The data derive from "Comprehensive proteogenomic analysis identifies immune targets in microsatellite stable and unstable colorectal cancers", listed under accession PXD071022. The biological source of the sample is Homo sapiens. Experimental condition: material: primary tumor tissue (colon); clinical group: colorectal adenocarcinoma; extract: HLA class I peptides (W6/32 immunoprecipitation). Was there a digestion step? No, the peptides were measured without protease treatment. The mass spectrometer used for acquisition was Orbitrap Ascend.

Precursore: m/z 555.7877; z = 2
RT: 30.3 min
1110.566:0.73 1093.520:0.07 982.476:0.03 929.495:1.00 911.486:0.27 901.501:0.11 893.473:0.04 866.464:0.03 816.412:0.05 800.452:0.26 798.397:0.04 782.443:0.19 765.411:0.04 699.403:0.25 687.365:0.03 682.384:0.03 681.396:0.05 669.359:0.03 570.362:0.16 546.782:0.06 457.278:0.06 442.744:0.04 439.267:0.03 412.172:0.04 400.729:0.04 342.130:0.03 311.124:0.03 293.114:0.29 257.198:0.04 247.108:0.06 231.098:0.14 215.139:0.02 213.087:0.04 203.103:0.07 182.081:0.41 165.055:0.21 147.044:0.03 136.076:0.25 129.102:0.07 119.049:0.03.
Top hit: KKAEIETEY 0.99
Modifications: none | Monoisotopic mass: 1109.5605 Da | Bond coverage: 7 of 8 | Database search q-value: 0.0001 | Protein match: SLIT-ROBO Rho GTPase-activating protein 1 (SRGAP1, Q7Z6B7) | Location: 55-63
Ions assigned: 182.08 y1+, 311.12 y2+, 412.17 y3+, 982.48 y8+, 257.20 b2+, 457.28 b4+, 570.36 b5+, 699.40 b6+, 800.45 b7+, 400.73 b7++, 929.50 b8+, 293.11 y2-H2O+, 439.27 b4-H2O+, 681.40 b6-H2O+, 682.38 b6-NH3+, 782.44 b7-H2O+, 911.49 b8-H2O+, 901.50 a8+, 546.78 p-H2O++, 1110.57 p+, 203.10 int ET-CO, 213.09 int ET-H2O, 231.10 int ET, 136.08 Imm-Y